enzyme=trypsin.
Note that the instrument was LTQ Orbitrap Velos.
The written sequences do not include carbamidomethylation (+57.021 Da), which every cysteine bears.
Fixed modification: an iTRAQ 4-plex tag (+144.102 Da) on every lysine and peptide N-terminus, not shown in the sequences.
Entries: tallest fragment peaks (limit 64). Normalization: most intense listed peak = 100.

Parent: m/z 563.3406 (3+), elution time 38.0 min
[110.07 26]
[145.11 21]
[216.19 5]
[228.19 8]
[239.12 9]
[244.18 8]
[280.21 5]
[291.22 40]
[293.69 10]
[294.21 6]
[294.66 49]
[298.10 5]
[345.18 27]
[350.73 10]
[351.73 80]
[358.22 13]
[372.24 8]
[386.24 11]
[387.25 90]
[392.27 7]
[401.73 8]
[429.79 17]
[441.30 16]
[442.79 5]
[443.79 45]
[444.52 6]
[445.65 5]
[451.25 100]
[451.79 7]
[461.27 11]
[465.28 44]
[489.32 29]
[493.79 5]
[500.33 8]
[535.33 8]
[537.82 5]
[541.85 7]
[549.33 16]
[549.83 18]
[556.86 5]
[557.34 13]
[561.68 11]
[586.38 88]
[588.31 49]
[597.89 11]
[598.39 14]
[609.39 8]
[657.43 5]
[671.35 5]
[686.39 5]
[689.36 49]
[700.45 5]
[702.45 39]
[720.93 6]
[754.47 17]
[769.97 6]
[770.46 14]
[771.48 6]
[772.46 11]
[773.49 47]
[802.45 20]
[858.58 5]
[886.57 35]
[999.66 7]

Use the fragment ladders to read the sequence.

The 3+ precursor ion, m/z 563.3406, has neutral mass 1687.000 Da.

The y ions, taken from the C-terminus, build up from water plus a proton (19.018):
y1 291.22: +272.20 = K(+144.10)
y2 451.25: +160.03 = C(+57.02)
y3 588.31: +137.06 = H
y4 689.36: +101.05 = T
y5 802.45: +113.09 = L/I
Remaining mass between the last y ion and MH+: 885.56 = a gap that this step does not resolve

b series, read from the N-terminus, starting from a proton (1.007):
b ion 702.45: +701.44 = a gap that this step does not resolve
b ion 773.49: +71.04 = A
b ion 886.57: +113.08 = L/I
b ion 999.66: +113.09 = L/I

Together the steps give [gap 701.44]ALLTHCK, with each open stretch written as its mass. Any L could be I.

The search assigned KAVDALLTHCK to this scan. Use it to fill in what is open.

Gap 701.44 -> (itraq4)-K(itraq4)AVD (701.432)
Peptide mass: 1686.982 Da (calculated).

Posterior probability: 90%
Ions assigned: 110.07 [Imm-H], 145.11 [intact tag], 239.12 [internal TH], 291.22 [y1], 294.21 [b3^2], 294.66 [y3^2], 298.10 [internal HC], 345.18 [y4^2], 351.73 [b4^2], 387.25 [b5^2], 401.73 [y5^2], 443.79 [b6^2], 451.25 [y2], 493.79 [y7^2], 500.33 [b7^2], 541.85 [b8-H2O^2], 557.34 [parent-H2O^3], 588.31 [y3], 671.35 [y4-H2O], 689.36 [y4], 702.45 [b4], 773.49 [b5], 802.45 [y5], 858.58 [a6], 886.57 [b6], 999.66 [b7]